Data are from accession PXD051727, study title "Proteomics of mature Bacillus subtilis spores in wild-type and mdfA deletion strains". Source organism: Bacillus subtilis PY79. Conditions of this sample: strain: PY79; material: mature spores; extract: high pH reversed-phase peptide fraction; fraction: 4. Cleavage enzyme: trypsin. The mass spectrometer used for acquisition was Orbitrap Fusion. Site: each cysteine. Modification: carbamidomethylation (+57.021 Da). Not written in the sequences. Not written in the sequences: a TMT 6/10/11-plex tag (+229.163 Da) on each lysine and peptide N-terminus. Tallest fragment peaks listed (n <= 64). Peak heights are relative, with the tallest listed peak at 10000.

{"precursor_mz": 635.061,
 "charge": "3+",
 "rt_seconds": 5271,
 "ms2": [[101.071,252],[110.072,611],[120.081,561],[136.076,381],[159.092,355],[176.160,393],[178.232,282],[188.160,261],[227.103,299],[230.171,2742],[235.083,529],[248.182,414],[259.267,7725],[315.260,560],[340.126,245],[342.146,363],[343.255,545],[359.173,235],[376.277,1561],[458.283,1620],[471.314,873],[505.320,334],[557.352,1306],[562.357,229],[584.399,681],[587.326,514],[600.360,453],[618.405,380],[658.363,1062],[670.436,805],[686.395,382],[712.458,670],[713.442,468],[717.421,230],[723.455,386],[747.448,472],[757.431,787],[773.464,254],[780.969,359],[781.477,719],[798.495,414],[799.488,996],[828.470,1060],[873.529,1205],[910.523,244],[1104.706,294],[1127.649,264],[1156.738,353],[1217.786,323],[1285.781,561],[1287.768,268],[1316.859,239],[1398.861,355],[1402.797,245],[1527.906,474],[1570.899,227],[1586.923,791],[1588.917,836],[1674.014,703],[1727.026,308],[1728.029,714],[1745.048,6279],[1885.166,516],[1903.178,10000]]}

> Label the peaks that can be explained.
y1+ 376.277, y2+ 505.320, y3+ 618.405, y4+ 747.448, y5+ 1104.706, y6+ 1217.786, y7+ 1316.859, y8++ 723.455, y9++ 780.969, b1+ 343.255, b2+ 458.283, b3+ 587.326, b4+ 686.395, b6+ 1156.738, b7+ 1285.781, b8+ 1398.861, b9+ 1527.906, a1+ 315.260, precursor+ 1903.178, cleaved tag 230.171

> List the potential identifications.
* IDEVLKELEK (99%)

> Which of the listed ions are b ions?
b1, b2, b3, b4, b6, b7, b8 and b9.

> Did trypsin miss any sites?
The enzyme failed to cut after K6, giving a count of 1.

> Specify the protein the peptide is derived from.
DNA helicase IV (helD, O32215), residues 15 to 24.

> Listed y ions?
y1, y2, y3, y4, y5, y6, y7, y8 and y9.